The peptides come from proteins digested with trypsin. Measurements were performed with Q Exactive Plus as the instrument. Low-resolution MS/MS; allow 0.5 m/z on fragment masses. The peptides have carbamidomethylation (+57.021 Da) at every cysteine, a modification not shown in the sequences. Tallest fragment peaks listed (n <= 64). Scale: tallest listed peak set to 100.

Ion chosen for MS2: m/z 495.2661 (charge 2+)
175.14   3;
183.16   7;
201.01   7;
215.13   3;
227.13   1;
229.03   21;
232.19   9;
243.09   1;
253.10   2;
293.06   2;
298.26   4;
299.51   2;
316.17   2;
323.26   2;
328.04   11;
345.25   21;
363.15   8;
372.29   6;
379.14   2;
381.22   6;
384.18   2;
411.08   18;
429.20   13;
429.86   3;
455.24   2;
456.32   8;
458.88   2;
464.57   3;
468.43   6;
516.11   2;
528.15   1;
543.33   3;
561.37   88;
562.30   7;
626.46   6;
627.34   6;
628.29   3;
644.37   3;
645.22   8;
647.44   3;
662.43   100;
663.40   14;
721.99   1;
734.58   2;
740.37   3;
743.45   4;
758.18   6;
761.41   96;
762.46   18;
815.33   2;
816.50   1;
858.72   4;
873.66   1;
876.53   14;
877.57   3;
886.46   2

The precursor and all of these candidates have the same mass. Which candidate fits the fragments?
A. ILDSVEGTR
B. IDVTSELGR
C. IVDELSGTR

Answer: B, IDVTSELGR. The b and y ions that match come to 7 for A, 15 for B and 5 for C.

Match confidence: near certain, 99%
Matched peaks: {"y1": 175.14, "y2": 232.19, "y3": 345.25, "y5": 561.37, "y6": 662.43, "y7": 761.41, "y7^2": 381.22, "y8": 876.53, "b2": 229.03, "b3": 328.04, "b4": 429.20, "b5": 516.11, "b6": 645.22, "y2-17": 215.13, "y4-18": 456.32, "y5-18": 543.33, "y6-18": 644.37, "y7-18": 743.45, "b4-18": 411.08, "b6-18": 627.34, "b7-18": 740.37, "a2": 201.01, "y5 13C": 562.30, "b6-18 13C": 628.29, "y6 13C": 663.40, "y7 13C": 762.46, "y8 13C": 877.57}